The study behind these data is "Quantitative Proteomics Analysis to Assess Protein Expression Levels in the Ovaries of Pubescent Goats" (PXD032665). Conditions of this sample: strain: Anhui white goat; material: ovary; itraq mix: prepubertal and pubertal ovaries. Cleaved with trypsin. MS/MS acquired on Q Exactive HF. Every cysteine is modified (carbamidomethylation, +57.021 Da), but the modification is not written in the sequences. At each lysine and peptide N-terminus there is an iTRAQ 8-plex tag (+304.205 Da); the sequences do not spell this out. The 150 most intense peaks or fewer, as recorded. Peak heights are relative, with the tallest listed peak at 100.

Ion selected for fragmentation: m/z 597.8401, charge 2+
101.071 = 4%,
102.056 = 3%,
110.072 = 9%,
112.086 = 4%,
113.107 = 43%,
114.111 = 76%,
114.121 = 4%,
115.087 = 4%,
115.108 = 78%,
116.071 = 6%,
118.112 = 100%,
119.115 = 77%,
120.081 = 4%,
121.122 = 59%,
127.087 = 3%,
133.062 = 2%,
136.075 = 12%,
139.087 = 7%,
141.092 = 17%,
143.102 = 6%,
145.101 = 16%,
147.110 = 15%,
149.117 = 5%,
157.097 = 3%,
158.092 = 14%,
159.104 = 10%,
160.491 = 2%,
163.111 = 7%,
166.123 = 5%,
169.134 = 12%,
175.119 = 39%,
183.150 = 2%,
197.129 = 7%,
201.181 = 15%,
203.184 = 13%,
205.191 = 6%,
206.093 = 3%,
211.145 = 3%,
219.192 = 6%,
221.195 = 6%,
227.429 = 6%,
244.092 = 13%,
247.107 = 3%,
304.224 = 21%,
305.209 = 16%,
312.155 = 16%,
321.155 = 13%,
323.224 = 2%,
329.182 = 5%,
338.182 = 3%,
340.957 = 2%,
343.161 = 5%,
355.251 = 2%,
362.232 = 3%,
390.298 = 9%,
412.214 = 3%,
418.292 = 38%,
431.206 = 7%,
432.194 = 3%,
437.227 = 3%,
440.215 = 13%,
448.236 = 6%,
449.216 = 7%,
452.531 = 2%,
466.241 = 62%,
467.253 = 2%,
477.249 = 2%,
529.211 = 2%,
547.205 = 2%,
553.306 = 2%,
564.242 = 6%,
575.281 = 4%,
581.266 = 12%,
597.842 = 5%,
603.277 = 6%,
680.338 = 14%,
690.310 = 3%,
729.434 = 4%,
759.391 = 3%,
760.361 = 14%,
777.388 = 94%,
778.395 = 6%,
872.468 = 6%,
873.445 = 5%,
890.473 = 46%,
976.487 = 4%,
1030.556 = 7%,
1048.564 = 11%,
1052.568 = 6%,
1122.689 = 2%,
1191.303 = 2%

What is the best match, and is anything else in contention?
LPVDQYR
Probability: 0.99
Competing matches: none

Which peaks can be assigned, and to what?
101.071 Q immonium, 112.086 R-NH3 immonium, 113.107 reporter ion, 114.111 reporter ion, 114.121 reporter ion, 115.108 reporter ion, 118.112 reporter ion, 119.115 reporter ion, 121.122 reporter ion, 136.075 Y immonium, 158.092 y1-NH3, 169.134 int PV-CO, 175.119 y1, 197.129 int PV, 244.092 int DQ, 312.155 int PVD, 321.155 y2-NH3, 338.182 y2, 343.161 int VDQ, 390.298 a1, 418.292 b1, 440.215 int PVDQ, 449.216 y3-NH3, 466.241 y3, 564.242 y4-NH3, 581.266 y4, 597.842 parent(2+), 603.277 int PVDQY, 680.338 y5, 729.434 b4, 760.361 y6-NH3, 777.388 y6, 778.395 y6+i

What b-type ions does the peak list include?
b1 and b4.

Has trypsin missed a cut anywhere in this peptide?
No site was missed.

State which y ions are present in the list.
y1, y2, y3, y4, y5 and y6.